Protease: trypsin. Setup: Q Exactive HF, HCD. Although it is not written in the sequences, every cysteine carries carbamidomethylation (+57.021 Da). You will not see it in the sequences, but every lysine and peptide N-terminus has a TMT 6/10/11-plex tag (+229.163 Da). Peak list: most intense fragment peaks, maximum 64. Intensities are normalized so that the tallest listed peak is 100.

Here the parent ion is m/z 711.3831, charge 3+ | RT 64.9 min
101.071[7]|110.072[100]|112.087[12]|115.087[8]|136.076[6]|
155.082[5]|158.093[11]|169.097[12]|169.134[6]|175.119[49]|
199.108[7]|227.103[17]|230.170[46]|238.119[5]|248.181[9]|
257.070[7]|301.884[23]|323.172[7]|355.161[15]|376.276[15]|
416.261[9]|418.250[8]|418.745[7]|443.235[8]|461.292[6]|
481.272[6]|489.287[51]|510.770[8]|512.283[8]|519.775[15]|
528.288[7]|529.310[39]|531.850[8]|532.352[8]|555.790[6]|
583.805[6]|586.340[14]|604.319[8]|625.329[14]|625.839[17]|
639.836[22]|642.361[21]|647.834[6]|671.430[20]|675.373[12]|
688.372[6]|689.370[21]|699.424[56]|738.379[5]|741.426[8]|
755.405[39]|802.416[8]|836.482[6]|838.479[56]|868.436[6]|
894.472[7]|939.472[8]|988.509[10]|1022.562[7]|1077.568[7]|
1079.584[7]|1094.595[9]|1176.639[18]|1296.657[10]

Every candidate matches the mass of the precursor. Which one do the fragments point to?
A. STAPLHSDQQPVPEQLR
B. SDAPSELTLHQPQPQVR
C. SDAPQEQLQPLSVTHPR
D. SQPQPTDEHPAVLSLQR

A, i.e. STAPLHSDQQPVPEQLR. A count of matched b and y ions gives 16 for A, 1 for B, 1 for C and 2 for D.

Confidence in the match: almost certain
Ion assignments:
- 110.072: immonium H
- 838.479: y7+
- 699.424: b5+
- 489.287: b3+
- 175.119: y1+
- 230.170: cleaved tag
- 642.361: y5+
- 671.430: a5+
- 227.103: internal PE
- 355.161: internal PEQ
- 519.775: b8++
- 625.329: y5-NH3+
- 586.340: b4+
- 112.087: immonium R-NH3
- 169.097: internal AP
- 158.093: y1-NH3+
- 1296.657: y11+
- 416.261: y3+
- 1094.595: y9+
- 510.770: b8-H2O++
- 418.250: b2+
- 741.426: y6+
- 101.071: immonium Q
- 199.108: internal PE-CO
- 1077.568: y9-NH3+
- 418.745: b6++
- 836.482: b6+
- 647.834: b10++
- 583.805: b9++
- 461.292: a3+